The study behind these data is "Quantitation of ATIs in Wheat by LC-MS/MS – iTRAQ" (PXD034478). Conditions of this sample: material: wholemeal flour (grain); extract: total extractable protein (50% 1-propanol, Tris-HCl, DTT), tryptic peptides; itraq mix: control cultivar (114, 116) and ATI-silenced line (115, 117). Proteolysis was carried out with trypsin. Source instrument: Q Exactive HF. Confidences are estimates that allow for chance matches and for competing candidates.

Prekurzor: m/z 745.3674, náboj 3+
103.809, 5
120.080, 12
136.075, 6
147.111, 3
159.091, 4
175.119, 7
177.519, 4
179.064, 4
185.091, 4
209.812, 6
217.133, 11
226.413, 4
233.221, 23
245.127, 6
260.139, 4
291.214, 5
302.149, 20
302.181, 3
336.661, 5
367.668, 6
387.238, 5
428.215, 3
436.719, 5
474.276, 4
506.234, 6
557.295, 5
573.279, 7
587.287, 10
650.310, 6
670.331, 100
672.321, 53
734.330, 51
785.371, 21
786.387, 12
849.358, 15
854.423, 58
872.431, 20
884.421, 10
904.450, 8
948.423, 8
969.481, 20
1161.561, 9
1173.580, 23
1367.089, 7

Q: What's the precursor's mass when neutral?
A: Result 2233.080 Da; calc: (m/z − 1.00728) × 3.

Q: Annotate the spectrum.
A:
ion	m/z
F immonium	120.080
y1	175.119
int. SP	185.091
int. PF-28	217.133
int. PF	245.127
int. PFG	302.149
b5(2+)	336.661
y6(2+)	367.668
b7(2+)	436.719
y4	506.234
b4	557.295
y5-64	573.279
b10(2+)	587.287
y6-64	670.331
b5	672.321
y6	734.330
y7	849.358
b7-18	854.423
b7	872.431
y8-64	884.421
y8	948.423
b8	969.481
b10	1173.580

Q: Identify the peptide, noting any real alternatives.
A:
- [iTRAQ4plex]-HAGFDISPFGLVDPMSPM[Oxidation]R - 85%
- [iTRAQ4plex]-HAGFDISPFGLVDPM[Oxidation]SPMR - 15%
The fragments leave the site open.

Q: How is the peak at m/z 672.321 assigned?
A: m/z 672.321 represents b5, namely the first 5 residues (HAGFD), charge 1+.

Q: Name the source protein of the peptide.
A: SHSP domain-containing protein (TRITD_4Av1G033110, A0A9R0S4X1, Triticum turgidum), residues 79 to 97 (other genes whose proteins hold it: 1).

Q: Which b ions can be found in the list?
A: b4, b5, b7, b8 and b10.